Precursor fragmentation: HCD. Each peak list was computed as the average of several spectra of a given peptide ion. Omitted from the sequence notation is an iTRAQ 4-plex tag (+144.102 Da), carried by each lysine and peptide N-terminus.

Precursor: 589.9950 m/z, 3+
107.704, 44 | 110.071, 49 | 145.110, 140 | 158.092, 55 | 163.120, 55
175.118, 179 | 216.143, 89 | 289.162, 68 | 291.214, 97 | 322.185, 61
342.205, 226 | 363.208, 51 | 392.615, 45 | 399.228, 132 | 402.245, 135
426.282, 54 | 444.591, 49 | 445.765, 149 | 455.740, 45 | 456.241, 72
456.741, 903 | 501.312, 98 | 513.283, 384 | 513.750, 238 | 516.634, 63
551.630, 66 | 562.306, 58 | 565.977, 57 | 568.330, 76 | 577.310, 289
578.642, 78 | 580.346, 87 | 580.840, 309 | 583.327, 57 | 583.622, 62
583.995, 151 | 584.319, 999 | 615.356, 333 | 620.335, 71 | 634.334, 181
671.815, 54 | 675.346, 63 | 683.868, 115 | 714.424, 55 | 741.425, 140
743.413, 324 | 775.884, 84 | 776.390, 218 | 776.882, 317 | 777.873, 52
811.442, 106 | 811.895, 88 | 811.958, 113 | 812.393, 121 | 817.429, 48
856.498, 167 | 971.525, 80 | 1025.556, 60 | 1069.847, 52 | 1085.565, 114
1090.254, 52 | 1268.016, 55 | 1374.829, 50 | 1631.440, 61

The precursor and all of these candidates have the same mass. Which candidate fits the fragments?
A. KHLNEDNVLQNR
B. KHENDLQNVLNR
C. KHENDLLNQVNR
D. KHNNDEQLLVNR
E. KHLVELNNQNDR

B fits best. b and y ions matched in the spectrum: 5 for A, 17 for B, 11 for C, 5 for D and 1 for E.

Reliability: firm
Fragment assignments: y1 +R = 175.12 | y2 +N = 289.16 | y3 +L = 402.25 | y4 +V = 501.31 | y5 +N = 615.36 | y6 +Q = 743.41 | y7 +L = 856.50 | y8 +D = 971.53 | y9 +N = 1085.57 | b3(2+) +KHE = 342.21 | b4(2+) +N = 399.23 | b5(2+) +D = 456.74 | b6 +L = 1025.56 | b6(2+) = 513.28 | b7(2+) +Q = 577.31 | b8(2+) +N = 634.33 | b9(2+) +V = 683.87 | y1-NH3 = 158.09 | precursor-H2O(3+) = 584.00 | precursor-NH3(3+) = 584.32 | Imm-H = 110.07 | intact tag = 145.11